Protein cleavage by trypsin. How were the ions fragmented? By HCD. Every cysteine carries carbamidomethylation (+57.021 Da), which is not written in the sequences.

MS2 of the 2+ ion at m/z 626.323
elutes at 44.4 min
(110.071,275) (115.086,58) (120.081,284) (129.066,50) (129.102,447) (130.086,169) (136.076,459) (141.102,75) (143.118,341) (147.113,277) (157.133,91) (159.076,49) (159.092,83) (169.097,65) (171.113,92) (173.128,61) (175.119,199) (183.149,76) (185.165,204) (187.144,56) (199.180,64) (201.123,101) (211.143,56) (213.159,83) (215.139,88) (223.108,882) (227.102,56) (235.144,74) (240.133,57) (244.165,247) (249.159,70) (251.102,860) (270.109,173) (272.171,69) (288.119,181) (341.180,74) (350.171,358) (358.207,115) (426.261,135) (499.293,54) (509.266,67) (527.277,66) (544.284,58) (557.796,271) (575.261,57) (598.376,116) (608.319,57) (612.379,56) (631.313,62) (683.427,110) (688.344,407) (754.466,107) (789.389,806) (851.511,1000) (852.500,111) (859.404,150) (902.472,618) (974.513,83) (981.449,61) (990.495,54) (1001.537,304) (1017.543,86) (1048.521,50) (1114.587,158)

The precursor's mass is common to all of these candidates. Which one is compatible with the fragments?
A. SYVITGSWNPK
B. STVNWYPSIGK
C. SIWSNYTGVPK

A, peptide SYVITGSWNPK.

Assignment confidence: firm
Matched peaks:
* 147.113 = y1
* 244.165 = y2
* 358.207 = y3
* 544.284 = y4
* 631.313 = y5
* 688.344 = y6
* 789.389 = y7
* 902.472 = y8
* 1001.537 = y9
* 251.102 = b2
* 350.171 = b3
* 129.102 = y1-H2O
* 130.086 = y1-NH3
* 341.180 = y3-NH3
* 223.108 = a2
* 159.076 = int(TG)
* 185.165 = int(VI-CO)
* 187.144 = int(IT-CO)
* 213.159 = int(VI)
* 215.139 = int(IT)
* 136.076 = immonium Y
* 159.092 = immonium W